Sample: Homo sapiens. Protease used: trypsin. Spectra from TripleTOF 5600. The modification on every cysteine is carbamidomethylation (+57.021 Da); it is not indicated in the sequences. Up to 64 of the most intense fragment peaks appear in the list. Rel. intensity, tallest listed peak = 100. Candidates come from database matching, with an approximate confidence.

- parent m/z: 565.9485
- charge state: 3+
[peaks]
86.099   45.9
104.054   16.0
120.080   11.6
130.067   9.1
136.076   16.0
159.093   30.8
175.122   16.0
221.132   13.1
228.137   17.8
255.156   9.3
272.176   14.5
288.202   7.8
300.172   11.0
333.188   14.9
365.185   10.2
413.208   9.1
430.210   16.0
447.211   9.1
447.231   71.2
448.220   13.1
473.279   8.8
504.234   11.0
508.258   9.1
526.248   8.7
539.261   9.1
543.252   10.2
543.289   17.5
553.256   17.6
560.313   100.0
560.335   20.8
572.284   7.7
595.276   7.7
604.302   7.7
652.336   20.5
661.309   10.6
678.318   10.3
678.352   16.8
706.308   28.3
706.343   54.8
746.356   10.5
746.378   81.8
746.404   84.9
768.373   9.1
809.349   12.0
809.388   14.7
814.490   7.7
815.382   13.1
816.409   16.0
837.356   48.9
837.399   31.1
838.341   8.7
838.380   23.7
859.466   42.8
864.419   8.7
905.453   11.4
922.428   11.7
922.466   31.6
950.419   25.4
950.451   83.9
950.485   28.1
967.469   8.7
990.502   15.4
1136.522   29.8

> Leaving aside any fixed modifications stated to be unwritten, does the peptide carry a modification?
No, none to report.

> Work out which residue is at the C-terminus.
Arginine, written R.

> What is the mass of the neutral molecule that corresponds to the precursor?
The m/z less the proton mass (1.00728), all multiplied by 3, is 1694.824 Da.

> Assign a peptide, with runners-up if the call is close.
RPMSAYMLWLNASR - 99%

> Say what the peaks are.
175.122: y1; 333.188: y3; 447.231: y4; 560.313: y5; 746.404: y6; 859.466: y7; 990.502: y8; 706.343: b6; 950.451: b8; 1136.522: b9; 430.210: y4-NH3; 543.289: y5-NH3; 365.185: y6-NH3++; 604.302: y10-NH3++; 526.248: b5-NH3; 922.466: a8; 272.176: internal LW-CO; 300.172: internal LW; 86.099: imm(L/I); 104.054: imm(M); 136.076: imm(Y); 159.093: imm(W)